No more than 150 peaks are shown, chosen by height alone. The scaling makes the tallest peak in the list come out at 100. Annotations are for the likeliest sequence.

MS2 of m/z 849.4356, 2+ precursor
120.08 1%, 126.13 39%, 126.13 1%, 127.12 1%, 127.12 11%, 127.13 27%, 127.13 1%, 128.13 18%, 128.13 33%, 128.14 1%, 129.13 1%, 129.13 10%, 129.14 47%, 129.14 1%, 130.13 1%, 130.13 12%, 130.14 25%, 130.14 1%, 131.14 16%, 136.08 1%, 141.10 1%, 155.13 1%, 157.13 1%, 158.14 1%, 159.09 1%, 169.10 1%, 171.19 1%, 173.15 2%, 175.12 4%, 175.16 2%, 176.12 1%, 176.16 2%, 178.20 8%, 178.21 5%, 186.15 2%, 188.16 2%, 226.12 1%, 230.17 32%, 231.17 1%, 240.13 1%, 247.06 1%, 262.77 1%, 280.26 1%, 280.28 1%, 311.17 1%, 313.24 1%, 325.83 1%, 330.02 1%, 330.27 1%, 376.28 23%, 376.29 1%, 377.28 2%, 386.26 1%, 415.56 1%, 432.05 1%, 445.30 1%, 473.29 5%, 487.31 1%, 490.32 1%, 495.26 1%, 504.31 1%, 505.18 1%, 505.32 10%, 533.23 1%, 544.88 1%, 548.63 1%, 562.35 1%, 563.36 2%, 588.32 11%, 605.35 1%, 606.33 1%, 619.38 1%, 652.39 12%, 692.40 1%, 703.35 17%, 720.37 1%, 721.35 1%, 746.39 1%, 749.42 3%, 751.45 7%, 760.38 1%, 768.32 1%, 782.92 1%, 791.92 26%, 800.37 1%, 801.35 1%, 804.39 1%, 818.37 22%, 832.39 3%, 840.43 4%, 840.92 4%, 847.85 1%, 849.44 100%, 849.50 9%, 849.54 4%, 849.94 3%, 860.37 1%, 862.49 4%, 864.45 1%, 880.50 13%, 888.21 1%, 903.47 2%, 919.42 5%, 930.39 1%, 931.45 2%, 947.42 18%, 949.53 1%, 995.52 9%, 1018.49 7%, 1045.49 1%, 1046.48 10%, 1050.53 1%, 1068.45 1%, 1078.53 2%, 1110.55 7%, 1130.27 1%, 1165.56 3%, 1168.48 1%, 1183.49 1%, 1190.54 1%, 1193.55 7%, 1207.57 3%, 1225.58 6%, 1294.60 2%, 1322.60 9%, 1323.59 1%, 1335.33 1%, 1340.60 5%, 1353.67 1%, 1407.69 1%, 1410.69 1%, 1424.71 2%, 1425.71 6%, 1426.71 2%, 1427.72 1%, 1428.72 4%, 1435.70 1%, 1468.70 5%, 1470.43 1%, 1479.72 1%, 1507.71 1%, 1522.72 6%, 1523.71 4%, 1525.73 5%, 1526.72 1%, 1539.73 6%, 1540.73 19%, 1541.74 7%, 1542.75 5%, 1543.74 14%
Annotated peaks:
m/z 376.28: y1 +K(+229.16)
m/z 505.32: y2 +E
m/z 652.39: y3 +F
m/z 751.45: y4 +V
m/z 880.50: y5 +E
m/z 995.52: y6 +D
m/z 1110.55: y7 +D
m/z 1225.58: y8 +D
m/z 791.92: y9++ +K(+229.16)
m/z 473.29: b2 +DK(+229.16)
m/z 588.32: b3 +D
m/z 703.35: b4 +D
m/z 818.37: b5 +D
m/z 947.42: b6 +E
m/z 1046.48: b7 +V
m/z 1193.55: b8 +F
m/z 1322.60: b9 +E
m/z 487.31: y2-H2O
m/z 862.49: y5-H2O
m/z 1207.57: y8-H2O
m/z 782.92: y9-H2O++
m/z 800.37: b5-H2O
m/z 801.35: b5-NH3
m/z 930.39: b6-NH3
m/z 445.30: a2
m/z 919.42: a6
m/z 1018.49: a7
m/z 1165.56: a8
m/z 1294.60: a9
m/z 840.43: prec-H2O++
m/z 849.44: prec++
m/z 120.08: immonium F
m/z 230.17: tag ion
m/z 126.13: reporter ion
m/z 126.13: reporter ion
m/z 127.12: reporter ion
m/z 127.12: reporter ion
m/z 127.13: reporter ion
m/z 127.13: reporter ion
m/z 128.13: reporter ion
m/z 128.13: reporter ion
m/z 128.14: reporter ion
m/z 129.13: reporter ion
m/z 129.13: reporter ion
m/z 129.14: reporter ion
m/z 129.14: reporter ion
m/z 130.13: reporter ion
m/z 130.13: reporter ion
m/z 130.14: reporter ion
m/z 130.14: reporter ion
m/z 131.14: reporter ion
m/z 231.17: tag ion isotope
m/z 377.28: y1 isotope
m/z 849.94: prec++ isotope
m/z 1323.59: b9 isotope
Suggested sequence: DK(+229.16)DDDEVFEK(+229.16)
Match probability: 0.99
Modified residues: a TMT 6/10/11-plex tag on K2 and a TMT 6/10/11-plex tag on K10
Chemical formula: C68[13C]8H118N14[15N]2O27
Mass error: +0.3 ppm
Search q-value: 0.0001
Precursor neutral mass: 1696.857 Da
Order not shown by the fragments: none

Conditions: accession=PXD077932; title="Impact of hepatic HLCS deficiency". This sample is of Mus musculus origin. Experimental condition: run type: fraction series; material: liver; genotype: Hlcs floxed; time: 24 h fasted; tmt mix: eGFP-injected control and iCre-injected Hlcs liver knockout; fraction: 4. Proteins were subjected to digestion with trypsin. The measurements used Orbitrap Fusion Lumos as the mass spectrometer and HCD for fragmentation.